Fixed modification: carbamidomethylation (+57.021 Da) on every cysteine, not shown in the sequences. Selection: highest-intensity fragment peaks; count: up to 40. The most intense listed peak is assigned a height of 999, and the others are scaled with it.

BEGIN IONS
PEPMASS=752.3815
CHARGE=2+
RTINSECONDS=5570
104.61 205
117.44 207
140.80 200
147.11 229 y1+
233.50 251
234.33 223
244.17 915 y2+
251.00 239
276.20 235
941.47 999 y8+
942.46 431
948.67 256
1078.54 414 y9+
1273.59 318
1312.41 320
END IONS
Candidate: NPLTHPQTNEQPK
Certainty: 90%
Runners-up: none in contention
Mods: none | Molecular formula: C64H102N20O22 | Precursor mass error: +0.5 ppm | Matched intensity: 47% | Cleavages seen: 4 of 12 | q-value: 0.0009 | Stretches of unproven order: N1-T4, P6-Q11

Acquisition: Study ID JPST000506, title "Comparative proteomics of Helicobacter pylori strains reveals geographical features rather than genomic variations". Sample details: organism: Helicobacter pylori. Digestion of the proteins employed trypsin.